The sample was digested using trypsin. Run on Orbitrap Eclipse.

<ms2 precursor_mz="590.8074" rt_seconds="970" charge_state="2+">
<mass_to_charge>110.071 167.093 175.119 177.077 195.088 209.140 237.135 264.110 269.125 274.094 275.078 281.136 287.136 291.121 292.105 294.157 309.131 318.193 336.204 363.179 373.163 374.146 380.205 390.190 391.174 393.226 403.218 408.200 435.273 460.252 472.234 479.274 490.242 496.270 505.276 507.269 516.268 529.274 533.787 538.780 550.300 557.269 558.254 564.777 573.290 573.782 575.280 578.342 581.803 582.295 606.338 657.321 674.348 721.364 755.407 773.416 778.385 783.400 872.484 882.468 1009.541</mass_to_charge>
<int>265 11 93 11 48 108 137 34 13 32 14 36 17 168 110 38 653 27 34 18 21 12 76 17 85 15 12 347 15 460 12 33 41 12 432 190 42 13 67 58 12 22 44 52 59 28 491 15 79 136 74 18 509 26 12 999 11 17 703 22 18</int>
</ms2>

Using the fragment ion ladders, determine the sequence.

Given a precursor m/z of 590.8074 and a charge of 2+, the neutral mass equals 1179.600 Da.

The y-ion series, read from the C-terminus, with a start of 19.018 (water plus a proton):
y1 175.119: +156.101 = R
y? 460.252: +285.133 = a gap that could be E + R, or V + W
y? 575.280: +115.028 = a mass that would fit D
y? 674.348: +99.068 = V
y? 773.416: +99.068 = V
y? 872.484: +99.068 = V
y? 1009.541: +137.057 = H
The last y ion falls 171.07 short of MH+, which corresponds to a gap that could be G + N

b-ion ladder, read starting at the N-terminus, from a single proton (1.007):
b? 309.131: +308.124 = residues not identified by this step
b? 408.200: +99.069 = V
b? 507.269: +99.069 = V
b? 606.338: +99.069 = V
b? 721.364: +115.026 = a mass that would fit D
b? 778.385: +57.021 = G
Subtract the last b ion from the whole peptide (MH+, less water): 384.21 = residues not identified by this step

The complement of y 175.119 lies 228.11 from b 778.385: a gap that could be D + L/I, or E + V, or M + P

The steps fix [171.07]HVVV[115.026]G[228.11]R, where a mass stands for residues that they leave open.

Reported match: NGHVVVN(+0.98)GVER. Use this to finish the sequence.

NG accounts for the 171.07 gap (calc. 171.064).
N(+0.98) accounts for the 115.026 gap (calc. 115.027).
VE accounts for the 228.11 gap (calc. 228.111).
Calculated mass 1179.600 Da; observed 1179.600 Da.

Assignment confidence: secure
Fragment matches: 773.416 [y7], 872.484 [y8], 309.131 [b3], 674.348 [y6], 575.280 [y5], 460.252 [y4], 505.276 [y9^2], 408.200 [b4], 110.071 [immonium H], 507.269 [b5], 291.121 [b3-18], 237.135 [internal-HV], 582.295 [precursor-17^2], 292.105 [b3-17], 209.140 [internal-HV-28], 175.119 [y1], 391.174 [b4-17], 581.803 [precursor-18^2], 380.205 [a4], 606.338 [b6], 533.787 [y10^2], 195.088 [internal-GH], 558.254 [y5-17], 490.242 [b5-17], 294.157 [internal-GHV], 281.136 [a3], 336.204 [internal-HVV], 479.274 [a5], 721.364 [b7], 557.269 [y5-18], 1009.541 [y9], 657.321 [y6-17], 287.136 [y2-17], 390.190 [b4-18], 435.273 [internal-HVVV], 393.226 [internal-GHVV], 578.342 [a6], 755.407 [y7-18], 496.270 [y9-18^2], 167.093 [internal-GH-28], 778.385 [b8]